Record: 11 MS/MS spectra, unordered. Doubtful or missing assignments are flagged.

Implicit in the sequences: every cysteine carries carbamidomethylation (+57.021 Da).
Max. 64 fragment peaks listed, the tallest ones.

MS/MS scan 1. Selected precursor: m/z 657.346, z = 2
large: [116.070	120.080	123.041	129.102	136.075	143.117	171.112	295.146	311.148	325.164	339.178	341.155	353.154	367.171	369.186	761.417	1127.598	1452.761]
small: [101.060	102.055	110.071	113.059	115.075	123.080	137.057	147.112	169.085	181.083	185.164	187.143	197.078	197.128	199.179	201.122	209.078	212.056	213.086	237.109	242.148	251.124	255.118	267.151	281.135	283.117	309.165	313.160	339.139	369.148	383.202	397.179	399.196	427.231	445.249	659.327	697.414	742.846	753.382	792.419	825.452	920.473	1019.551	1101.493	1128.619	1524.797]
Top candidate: FFVQEIIFDR - 90%
Formula: C64H92N14O16
Explained intensity: 9%
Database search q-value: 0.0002
Measured neutral mass: 1312.677 Da
Fragment matches: 102.055 (imm. E), 120.080 (imm. F), 267.151 (a2), 295.146 (b2), 792.419 (y6), 920.473 (y7), 1019.551 (y8)

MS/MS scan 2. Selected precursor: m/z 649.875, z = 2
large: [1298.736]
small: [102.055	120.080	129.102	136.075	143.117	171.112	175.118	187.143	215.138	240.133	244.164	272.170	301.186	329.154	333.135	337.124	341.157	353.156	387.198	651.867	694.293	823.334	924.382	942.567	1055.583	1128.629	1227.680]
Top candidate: AVADAIRTSLGPK - 90%
Formula: C56H99N17O18
Explained intensity: 75%
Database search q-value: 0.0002
Measured neutral mass: 1297.735 Da
Fragment matches: 129.102 (y1-18), 143.117 (a2), 171.112 (b2), 244.164 (y2), 301.186 (y3), 942.567 (y9), 1055.583 (b11), 1128.629 (y11), 1298.736 (precursor)

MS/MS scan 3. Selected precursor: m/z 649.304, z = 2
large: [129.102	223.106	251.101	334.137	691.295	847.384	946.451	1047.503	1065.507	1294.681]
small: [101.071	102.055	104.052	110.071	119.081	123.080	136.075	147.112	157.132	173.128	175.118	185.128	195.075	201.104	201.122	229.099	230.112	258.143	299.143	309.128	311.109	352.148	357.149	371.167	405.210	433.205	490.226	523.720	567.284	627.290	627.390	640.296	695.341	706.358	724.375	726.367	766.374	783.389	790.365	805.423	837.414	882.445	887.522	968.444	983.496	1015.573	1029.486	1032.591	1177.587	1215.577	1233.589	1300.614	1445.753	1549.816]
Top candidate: SYTVGVTM(ox)MHR - 50%; alternatively SYTVGVTMM(ox)HR - 45%
Measured neutral mass: 1296.593 Da
Fragment matches for the leading candidate: 104.052 (imm. M), 110.071 (imm. H), 136.075 (imm. Y), 175.118 (y1), 223.106 (a2), 251.101 (b2), 258.143 (int. TVG), 334.137 (b3-18), 352.148 (b3), 433.205 (b4-18), 490.226 (b5-18), 640.296 (precursor-18^2), 691.295 (y5), 726.367 (y6-64), 783.389 (y7-64), 790.365 (y6), 847.384 (y7), 946.451 (y8), 1029.486 (y9-18), 1047.503 (y9)

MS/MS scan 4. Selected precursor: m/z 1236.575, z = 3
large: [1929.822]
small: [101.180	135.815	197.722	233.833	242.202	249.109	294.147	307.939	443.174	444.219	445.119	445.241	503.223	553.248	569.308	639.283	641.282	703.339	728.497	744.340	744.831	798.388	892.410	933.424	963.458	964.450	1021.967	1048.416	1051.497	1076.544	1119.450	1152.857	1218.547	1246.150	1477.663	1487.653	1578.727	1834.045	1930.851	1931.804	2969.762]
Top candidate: SLPYNQPGTCYTLVALPTEDPTAVACTFSCVM(ox)K - 90%
Formula: C161H251N39O53S4
Explained intensity: 55%
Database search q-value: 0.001
Measured neutral mass: 3706.703 Da
Fragment matches: 294.147 (y2), 443.174 (int. PTED), 503.223 (int. PYNQ), 553.248 (y4), 703.339 (b6), 744.340 (y13^2), 1021.967 (y18^2), 1048.416 (y8), 1119.450 (y9), 1218.547 (y10), 1477.663 (b13-18), 1487.653 (y13), 1929.822 (y17)

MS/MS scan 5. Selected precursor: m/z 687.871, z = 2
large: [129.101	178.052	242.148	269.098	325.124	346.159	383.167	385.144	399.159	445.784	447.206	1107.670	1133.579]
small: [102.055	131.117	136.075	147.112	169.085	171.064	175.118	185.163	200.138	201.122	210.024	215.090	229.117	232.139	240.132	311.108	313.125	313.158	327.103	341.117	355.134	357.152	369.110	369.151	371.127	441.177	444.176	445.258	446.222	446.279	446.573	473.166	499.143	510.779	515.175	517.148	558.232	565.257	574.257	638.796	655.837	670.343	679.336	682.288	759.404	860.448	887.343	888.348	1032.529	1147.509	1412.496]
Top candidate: IQTTATTQAVQGR - 90%
Formula: C56H99N19O21
Explained intensity: 12%
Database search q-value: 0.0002
Measured neutral mass: 1373.727 Da
Fragment matches: 175.118 (y1), 232.139 (y2), 242.148 (b2), 759.404 (y7), 860.448 (y8), 1032.529 (y10), 1133.579 (y11)

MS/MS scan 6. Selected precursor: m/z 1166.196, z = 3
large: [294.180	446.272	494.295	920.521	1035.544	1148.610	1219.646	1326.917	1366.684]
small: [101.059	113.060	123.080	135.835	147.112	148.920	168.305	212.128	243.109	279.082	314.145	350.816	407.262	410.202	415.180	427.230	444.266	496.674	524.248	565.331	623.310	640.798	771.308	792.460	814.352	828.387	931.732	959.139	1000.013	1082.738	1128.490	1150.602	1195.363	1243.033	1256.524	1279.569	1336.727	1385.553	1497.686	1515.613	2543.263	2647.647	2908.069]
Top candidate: AGNALGGVDNEEEEELGDEAMM(ox)ALDQNLASLFK - 85%; alternatively AGNALGGVDNEEEEELGDEAM(ox)MALDQNLASLFK - 5%
Formula: C145H230N38O58S2
Explained intensity: 62%
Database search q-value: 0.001
Measured neutral mass: 3495.566 Da
Fragment matches for the leading candidate: 147.112 (y1), 243.109 (b3), 279.082 (int. MM(ox)), 294.180 (y2), 314.145 (b4), 407.262 (y3), 410.202 (b5-17), 415.180 (int. ELGD), 427.230 (b5), 494.295 (y4), 524.248 (b7-17), 565.331 (y5), 623.310 (b8-17), 792.460 (y7), 920.521 (y8), 1035.544 (y9), 1148.610 (y10), 1219.646 (y11), 1256.524 (b13), 1366.684 (y12), 1385.553 (b14)

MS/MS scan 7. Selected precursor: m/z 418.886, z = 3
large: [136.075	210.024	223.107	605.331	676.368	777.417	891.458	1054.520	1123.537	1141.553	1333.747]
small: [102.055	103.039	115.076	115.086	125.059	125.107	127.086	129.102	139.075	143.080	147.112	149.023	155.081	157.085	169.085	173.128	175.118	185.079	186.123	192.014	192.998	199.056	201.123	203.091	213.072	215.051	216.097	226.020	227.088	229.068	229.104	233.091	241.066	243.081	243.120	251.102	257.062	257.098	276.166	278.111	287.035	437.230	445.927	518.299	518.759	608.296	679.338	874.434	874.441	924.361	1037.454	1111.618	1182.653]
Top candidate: LSYNTASNKTR - 99%
Formula: C52H87N17O19
Explained intensity: 52%
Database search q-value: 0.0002
Measured neutral mass: 1253.636 Da
Fragment matches: 136.075 (imm. Y), 173.128 (a2), 175.118 (y1), 201.123 (b2), 216.097 (int. NT), 223.107 (int. SY-28), 233.091 (int. SY-18), 251.102 (int. SY), 276.166 (y2), 278.111 (int. YN), 437.230 (y8-18^2), 518.299 (y4), 518.759 (y9-18^2), 605.331 (y5), 676.368 (y6), 777.417 (y7), 874.441 (y8-17), 891.458 (y8), 1054.520 (y9), 1123.537 (y10-18), 1141.553 (y10)

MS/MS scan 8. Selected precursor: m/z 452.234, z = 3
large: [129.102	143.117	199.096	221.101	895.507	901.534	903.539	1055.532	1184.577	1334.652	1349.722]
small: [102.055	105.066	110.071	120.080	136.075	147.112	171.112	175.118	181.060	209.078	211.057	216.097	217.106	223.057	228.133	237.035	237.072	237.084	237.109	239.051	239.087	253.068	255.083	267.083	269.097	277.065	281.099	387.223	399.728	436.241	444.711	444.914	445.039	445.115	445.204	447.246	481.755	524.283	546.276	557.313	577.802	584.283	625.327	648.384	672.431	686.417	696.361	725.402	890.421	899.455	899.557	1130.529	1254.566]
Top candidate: AVECPPPRTTAR - 90%
Formula: C56H95N19O18S
Explained intensity: 26%
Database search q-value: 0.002
Measured neutral mass: 1353.680 Da
Fragment matches: 102.055 (imm. E), 143.117 (a2), 171.112 (b2), 175.118 (y1), 399.728 (y7^2), 584.283 (y10-17^2), 890.421 (b8-17), 895.507 (y8), 1055.532 (y9), 1184.577 (y10)

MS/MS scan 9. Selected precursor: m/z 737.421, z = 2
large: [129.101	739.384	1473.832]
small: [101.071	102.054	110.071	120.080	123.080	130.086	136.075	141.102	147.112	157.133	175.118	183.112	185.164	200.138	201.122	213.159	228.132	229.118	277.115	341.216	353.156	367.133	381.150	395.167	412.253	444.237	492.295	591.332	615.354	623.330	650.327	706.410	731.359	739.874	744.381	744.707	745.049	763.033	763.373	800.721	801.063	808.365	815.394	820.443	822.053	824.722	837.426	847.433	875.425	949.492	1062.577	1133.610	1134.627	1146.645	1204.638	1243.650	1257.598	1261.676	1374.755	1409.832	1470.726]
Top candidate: VLQALEGLKM(ox)VEK - 90%
Formula: C65H116N16O20S
Explained intensity: 41%
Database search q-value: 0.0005
Measured neutral mass: 1472.827 Da
Fragment matches: 101.071 (imm. Q), 102.054 (imm. E), 129.101 (y1-18), 130.086 (y1-17), 147.112 (y1), 185.164 (a2), 213.159 (b2), 341.216 (b3), 412.253 (b4), 591.332 (b11-17^2), 820.443 (y7), 949.492 (y8), 1062.577 (y9), 1133.610 (y10), 1243.650 (y11-18), 1261.676 (y11), 1374.755 (y12), 1473.832 (precursor)

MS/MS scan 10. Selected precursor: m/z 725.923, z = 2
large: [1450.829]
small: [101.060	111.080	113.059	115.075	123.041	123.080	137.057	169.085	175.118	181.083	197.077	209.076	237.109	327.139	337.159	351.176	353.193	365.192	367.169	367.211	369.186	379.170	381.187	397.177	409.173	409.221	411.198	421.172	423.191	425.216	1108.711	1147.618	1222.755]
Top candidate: (ac)-ADNPVLELLLRR - 90%
Formula: C64H111N19O19
Explained intensity: 62%
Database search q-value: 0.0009
Measured neutral mass: 1449.831 Da
Fragment matches: 175.118 (y1), 1108.711 (y9), 1222.755 (y10), 1450.829 (precursor)

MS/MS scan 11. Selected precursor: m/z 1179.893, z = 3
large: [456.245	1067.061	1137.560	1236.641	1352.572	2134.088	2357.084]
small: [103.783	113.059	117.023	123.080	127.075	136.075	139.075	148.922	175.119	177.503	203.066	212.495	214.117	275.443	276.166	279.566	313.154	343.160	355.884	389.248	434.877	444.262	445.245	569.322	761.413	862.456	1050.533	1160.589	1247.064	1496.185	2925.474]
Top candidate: NVELINEEAAMFDSLLM(ox)DSYVSSTTGESVITR - 55%; alternatively NVELINEEAAM(ox)FDSLLMDSYVSSTTGESVITR - 35%
Measured neutral mass: 3536.657 Da
Fragment matches for the leading candidate: 136.075 (imm. Y), 175.119 (y1), 214.117 (b2), 276.166 (y2), 343.160 (b3), 389.248 (y3), 456.245 (b4), 569.322 (b5), 761.413 (y7), 862.456 (y8), 1050.533 (y10), 1137.560 (y11), 1236.641 (y12)

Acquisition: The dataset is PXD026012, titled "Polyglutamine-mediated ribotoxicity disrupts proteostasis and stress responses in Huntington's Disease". Species in the dataset: Homo sapiens and Mus musculus. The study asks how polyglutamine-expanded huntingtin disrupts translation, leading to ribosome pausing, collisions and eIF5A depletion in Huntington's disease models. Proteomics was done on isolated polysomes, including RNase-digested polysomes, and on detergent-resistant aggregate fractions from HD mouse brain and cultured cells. Proteolysis was carried out with trypsin. Fragment m/z values are singly charged equivalents where a charge could be assigned, and as recorded otherwise.